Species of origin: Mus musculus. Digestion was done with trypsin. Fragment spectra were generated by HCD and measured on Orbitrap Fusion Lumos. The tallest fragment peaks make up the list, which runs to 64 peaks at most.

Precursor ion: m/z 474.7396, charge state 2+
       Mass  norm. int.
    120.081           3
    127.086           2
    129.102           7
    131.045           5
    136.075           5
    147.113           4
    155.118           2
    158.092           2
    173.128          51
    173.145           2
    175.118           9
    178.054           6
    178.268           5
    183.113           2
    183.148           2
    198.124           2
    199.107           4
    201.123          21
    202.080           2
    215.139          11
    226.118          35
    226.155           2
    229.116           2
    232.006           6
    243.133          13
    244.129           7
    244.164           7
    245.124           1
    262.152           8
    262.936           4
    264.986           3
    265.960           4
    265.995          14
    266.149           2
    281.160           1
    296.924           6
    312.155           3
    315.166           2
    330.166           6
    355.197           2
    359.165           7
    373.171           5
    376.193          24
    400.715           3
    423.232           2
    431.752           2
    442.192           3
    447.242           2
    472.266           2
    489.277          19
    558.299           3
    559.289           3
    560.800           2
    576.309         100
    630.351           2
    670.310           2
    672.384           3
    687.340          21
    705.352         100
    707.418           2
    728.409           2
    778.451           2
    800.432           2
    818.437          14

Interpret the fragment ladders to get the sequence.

A neutral mass of 947.465 Da follows from the precursor at m/z 474.7396 with charge 2+.

y-ion ladder, read starting at the C-terminus, from H2O plus a proton (19.018):
y1 175.118: +156.100 = R
y2 262.152: +87.034 = S
y3 376.193: +114.041 = N
y4 489.277: +113.084 = L/I
y5 576.309: +87.032 = S
y6 705.352: +129.043 = E
y7 818.437: +113.085 = L/I
From the last y ion to the whole peptide (MH+): 130.03 = S with the terminal +43.01

From the N-terminus, the b series, with one proton (1.007) as its origin:
b1 131.045: +130.038 = S with the terminal +43.01
b2 244.129: +113.084 = L/I
b3 373.171: +129.042 = E

Result: (+43.01)-SLESINSR, 947.467 Da (calculated). The steps do not tell L from I, so the letters chosen there are not shown by the ladders.

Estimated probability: 90%
Peak identities: b1 (131.05) | y1-NH3 (158.09) | internal SI-CO (173.13) | y1 (175.12) | internal SI-H2O (183.11) | internal SI (201.12) | internal NS (202.08) | internal LE-CO (215.14) | b2-H2O (226.12) | internal LE (243.13) | b2 (244.13) | y2-NH3 (245.12) | y2 (262.15) | internal LES-H2O (312.16) | internal SIN (315.17) | internal LES (330.17) | y3-NH3 (359.17) | b3 (373.17) | y3 (376.19) | y7-H2O^2 (400.72) | b4-H2O (442.19) | y4 (489.28) | y5-H2O (558.30) | y5 (576.31) | b6-NH3 (670.31) | y6 (705.35) | y7-H2O (800.43) | y7 (818.44)